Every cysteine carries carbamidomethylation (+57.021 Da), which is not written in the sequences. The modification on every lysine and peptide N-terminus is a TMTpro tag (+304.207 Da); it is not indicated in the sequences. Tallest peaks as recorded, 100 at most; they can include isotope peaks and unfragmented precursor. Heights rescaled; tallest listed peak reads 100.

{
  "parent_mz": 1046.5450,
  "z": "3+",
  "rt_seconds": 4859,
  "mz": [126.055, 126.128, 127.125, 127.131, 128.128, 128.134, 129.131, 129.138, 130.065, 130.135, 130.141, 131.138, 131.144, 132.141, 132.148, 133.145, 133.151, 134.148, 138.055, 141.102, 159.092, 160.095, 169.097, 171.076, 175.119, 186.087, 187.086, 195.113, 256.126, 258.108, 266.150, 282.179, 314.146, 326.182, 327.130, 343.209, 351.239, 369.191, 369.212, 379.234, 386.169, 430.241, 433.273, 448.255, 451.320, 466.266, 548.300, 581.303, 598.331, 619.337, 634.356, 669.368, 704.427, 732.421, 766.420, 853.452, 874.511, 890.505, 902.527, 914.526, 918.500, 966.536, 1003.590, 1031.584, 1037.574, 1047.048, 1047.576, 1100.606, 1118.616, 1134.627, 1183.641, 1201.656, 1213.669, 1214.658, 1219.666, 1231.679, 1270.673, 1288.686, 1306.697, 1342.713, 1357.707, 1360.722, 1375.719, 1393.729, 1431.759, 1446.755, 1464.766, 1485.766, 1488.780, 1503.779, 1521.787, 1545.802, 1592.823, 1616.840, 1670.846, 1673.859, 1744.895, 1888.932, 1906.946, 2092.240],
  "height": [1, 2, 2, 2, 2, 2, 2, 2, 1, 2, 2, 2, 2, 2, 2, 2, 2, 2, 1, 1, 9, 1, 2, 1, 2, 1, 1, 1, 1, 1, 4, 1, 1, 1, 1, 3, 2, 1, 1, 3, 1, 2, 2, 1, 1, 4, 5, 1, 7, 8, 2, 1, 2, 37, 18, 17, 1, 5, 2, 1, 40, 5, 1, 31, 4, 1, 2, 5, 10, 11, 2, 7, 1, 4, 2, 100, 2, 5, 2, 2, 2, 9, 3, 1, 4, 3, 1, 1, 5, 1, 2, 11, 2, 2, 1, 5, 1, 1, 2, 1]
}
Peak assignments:
tag reporter: 126.128
tag reporter: 127.125
tag reporter: 127.131
tag reporter: 128.128
tag reporter: 128.134
tag reporter: 129.131
tag reporter: 129.138
tag reporter: 130.135
tag reporter: 130.141
tag reporter: 131.138
tag reporter: 131.144
tag reporter: 132.141
tag reporter: 132.148
tag reporter: 133.145
tag reporter: 133.151
tag reporter: 134.148
int PA-CO: 141.102
imm. W: 159.092
imm. W isotope: 160.095
int PA: 169.097
y1: 175.119
int GAG: 186.087
int PP: 195.113
int GAE: 258.108
int PPA: 266.150
int PAL: 282.179
y3-NH3: 326.182
y3: 343.209
int PALS: 369.212
int PPAL: 379.234
y4: 430.241
b1: 433.273
int PPALS: 466.266
b2: 548.300
y6-NH3: 581.303
y6: 598.331
b3: 619.337
y7: 669.368
a4: 704.427
b4: 732.421
y8: 766.420
y9: 853.452
a5: 890.505
b5: 918.500
y10: 966.536
a6: 1003.590
b6: 1031.584
y11: 1037.574
b7-H2O: 1100.606
b7: 1118.616
y12: 1134.627
b8-H2O: 1201.656
y13-H2O: 1213.669
y13-NH3: 1214.658
b8: 1219.666
y13: 1231.679
b9-H2O: 1288.686
b9: 1306.697
y14-H2O: 1342.713
y14: 1360.722
b10-H2O: 1375.719
b10: 1393.729
y15: 1431.759
b11-H2O: 1446.755
b11: 1464.766
y16: 1488.780
b12-H2O: 1503.779
b12: 1521.787
y17: 1545.802
b13: 1592.823
y18: 1616.840
y19: 1673.859
y20: 1744.895
b17-H2O: 1888.932
b17: 1906.946
Peptide candidates:
1. QDALWISTSSAGAGGAEPPALSPAPASPAR [0.99]
Monoisotopic mass: 3136.6114 Da | Precursor error: +0.6 ppm | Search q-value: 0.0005 | Protein match: Arf-GAP with GTPase, ANK repeat and PH domain-containing protein 2 (Agap2, Q8CGU4) | Position in protein: 73-102 | Order not shown by the fragments: P25-A26, P28-A29

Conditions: The sample was obtained from Rattus norvegicus. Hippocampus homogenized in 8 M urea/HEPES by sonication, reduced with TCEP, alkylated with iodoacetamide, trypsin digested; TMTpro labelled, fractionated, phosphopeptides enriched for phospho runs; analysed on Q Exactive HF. Experimental condition: material: hippocampus; time: young adult (8 weeks old at start); tmt mix: ethanol gavage and water gavage rats; fraction: 24. The protease used was trypsin. The mass spectrometer used for acquisition was Q Exactive HF.